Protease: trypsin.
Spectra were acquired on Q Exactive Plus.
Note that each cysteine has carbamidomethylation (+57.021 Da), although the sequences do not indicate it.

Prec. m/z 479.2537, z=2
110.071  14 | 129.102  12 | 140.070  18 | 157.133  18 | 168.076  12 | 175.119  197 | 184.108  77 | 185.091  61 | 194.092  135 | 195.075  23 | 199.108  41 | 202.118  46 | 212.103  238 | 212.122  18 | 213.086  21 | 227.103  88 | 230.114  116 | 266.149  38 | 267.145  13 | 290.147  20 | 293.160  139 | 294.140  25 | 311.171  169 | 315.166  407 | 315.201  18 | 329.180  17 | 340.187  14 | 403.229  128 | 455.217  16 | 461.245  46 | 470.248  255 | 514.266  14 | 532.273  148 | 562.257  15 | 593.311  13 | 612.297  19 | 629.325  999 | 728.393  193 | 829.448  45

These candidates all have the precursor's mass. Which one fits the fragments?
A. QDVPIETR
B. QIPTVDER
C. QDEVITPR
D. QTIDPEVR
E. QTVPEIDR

Answer: E

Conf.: 0.99
Explained peaks: y5 (629.325) | y5²⁺ (315.166) | p-H2O²⁺ (470.248) | b2-H2O (212.103) | y1 (175.119) | y6 (728.393) | b3-H2O (311.171) | y4 (532.273) | y3 (403.229) | b2 (230.114) | internal-PE (227.103) | a2 (202.118) | y7 (829.448) | internal-PE-CO (199.108) | b2-NH3 (213.086) | y2 (290.147) | y5-NH3 (612.297) | b3 (329.180) | internal-PEID (455.217) | internal-PEI (340.187) | y4-H2O (514.266)